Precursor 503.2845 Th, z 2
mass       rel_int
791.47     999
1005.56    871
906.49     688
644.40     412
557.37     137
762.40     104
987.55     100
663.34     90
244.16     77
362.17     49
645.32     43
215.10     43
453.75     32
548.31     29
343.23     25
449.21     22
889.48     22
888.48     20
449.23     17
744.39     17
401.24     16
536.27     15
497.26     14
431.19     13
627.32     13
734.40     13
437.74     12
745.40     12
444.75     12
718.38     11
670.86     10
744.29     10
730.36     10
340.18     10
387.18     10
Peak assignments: 791.47 [y6] | 1005.56 [precursor] | 906.49 [y7] | 644.40 [y5] | 557.37 [y4] | 762.40 [b6] | 663.34 [b5] | 244.16 [y2] | 362.17 [b3] | 645.32 [b5-H2O] | 215.10 [b2] | 453.75 [y7²⁺] | 548.31 [int(FSK(hib)V)] | 343.23 [y3] | 449.21 [b4] | 889.48 [y7-H2O M+1] | 888.48 [y7-H2O] | 744.39 [b6-H2O] | 401.24 [int(SK(hib)V)] | 431.19 [b4-H2O] | 444.75 [y7-H2O²⁺]
Candidates:
1. VDFSK(hib)VPK, probability 0.90
Calculated mass: 1004.5542 Da
Matched intensity: 93%
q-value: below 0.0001
Protein: Acetyl-CoA acetyltransferase, mitochondrial (Acat1, Q8QZT1)
Measured neutral mass: 1004.554 Da
Residues whose order the peaks leave open: P7-K8

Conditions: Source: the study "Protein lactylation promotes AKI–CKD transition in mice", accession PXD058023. The origin of the sample is Mus musculus. Sample conditions: material: kidney. The peptides result from digestion with trypsin. Source instrument: timsTOF Pro. Processing: isotope clusters collapsed and converted to charge 1; other peaks left as measured.